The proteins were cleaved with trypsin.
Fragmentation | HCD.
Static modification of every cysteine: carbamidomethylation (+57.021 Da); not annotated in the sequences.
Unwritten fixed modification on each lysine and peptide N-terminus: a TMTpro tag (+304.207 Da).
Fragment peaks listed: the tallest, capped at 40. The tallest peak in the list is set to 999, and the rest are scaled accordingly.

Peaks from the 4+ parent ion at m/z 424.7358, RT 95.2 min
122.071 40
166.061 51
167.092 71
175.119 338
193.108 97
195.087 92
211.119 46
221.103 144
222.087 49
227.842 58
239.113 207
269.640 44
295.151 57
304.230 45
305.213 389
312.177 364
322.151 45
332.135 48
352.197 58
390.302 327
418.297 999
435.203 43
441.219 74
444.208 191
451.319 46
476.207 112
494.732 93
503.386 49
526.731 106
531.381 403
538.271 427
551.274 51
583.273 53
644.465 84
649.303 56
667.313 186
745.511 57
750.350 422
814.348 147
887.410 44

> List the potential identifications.
LILTHM(+15.99)EPEHR
Estimated confidence: 99%

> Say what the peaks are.
y1 175.119, internal TH-CO 211.119, internal TH-H2O 221.103, internal TH 239.113, y4++ 269.640, y2-NH3 295.151, intact tag 305.213, y2 312.177, internal LTH 352.197, a1 390.302, b1 418.297, y3 441.219, y7-CH4SO++ 444.208, y7++ 476.207, y8-CH4SO++ 494.732, a2 503.386, y8++ 526.731, b2 531.381, y4 538.271, y9-CH4SO++ 551.274, y9++ 583.273, b3 644.465, y5-H2O 649.303, y5 667.313, b4 745.511, y6-CH4SO 750.350, y6 814.348, y7-CH4SO 887.410

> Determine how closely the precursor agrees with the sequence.
A theoretical m/z of 424.7347 puts the error at +2.5 ppm.